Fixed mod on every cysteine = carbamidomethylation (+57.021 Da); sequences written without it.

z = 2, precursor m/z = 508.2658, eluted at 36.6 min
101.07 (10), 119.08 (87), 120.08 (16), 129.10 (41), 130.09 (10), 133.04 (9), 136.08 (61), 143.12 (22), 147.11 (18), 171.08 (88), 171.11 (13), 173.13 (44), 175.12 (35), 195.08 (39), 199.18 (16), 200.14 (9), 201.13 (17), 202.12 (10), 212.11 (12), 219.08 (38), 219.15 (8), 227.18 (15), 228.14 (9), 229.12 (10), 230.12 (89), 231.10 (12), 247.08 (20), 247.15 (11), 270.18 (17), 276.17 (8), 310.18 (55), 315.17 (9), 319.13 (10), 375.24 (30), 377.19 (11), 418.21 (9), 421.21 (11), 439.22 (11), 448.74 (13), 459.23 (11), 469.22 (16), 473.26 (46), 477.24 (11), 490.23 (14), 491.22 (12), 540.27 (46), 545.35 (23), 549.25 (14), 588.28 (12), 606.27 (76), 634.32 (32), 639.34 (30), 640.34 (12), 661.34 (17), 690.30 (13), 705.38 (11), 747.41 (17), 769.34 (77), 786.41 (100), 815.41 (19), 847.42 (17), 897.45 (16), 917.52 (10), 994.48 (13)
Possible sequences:
  TQFVTEYK [0.99]
PTMs: none | Molecular formula: C47H70N10O15 | Precursor mass error: +14.6 ppm | Share of listed intensity explained: 36% | Backbone bonds with an ion: 6 of 7 | From protein: UDP-N-acetylmuramoylalanine--D-glutamate ligase (murD, A0AAW9K2X2) | Protein positions: 317-324 | Residues the ladder does not order: T1-Q2
Fragment annotation: 101.07: imm(Q); 120.08: imm(F); 129.10: y1-H2O; 130.09: y1-NH3; 136.08: imm(Y); 147.11: y1; 202.12: a2; 212.11: b2-H2O; 230.12: b2; 310.18: y2; 377.19: b3; 421.21: y3-H2O; 439.22: y3; 448.74: y7-H2O 2+; 459.23: b4-NH3; 477.24: internal FVTE; 540.27: y4; 639.34: y5; 786.41: y6; 897.45: y7-NH3
Probable second peptide in the scan: VGLIGTNGTGK/2 at m/z 508.80, with 270.18: b3; 634.32: y7; 747.41: y8; 917.52: y10

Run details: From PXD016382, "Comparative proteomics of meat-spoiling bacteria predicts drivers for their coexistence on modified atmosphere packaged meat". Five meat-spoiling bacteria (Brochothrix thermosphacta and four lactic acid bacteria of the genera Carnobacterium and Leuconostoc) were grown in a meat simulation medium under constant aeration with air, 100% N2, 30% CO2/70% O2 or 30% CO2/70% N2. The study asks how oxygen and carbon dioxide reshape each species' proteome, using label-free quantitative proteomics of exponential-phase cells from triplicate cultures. Sample details: material: bacterial cells; medium: meat simulation medium; time: exponential growth phase. Enzymatic digestion was performed using trypsin. The fragmentation method was HCD, and the measurements were made on Q Exactive HF-X.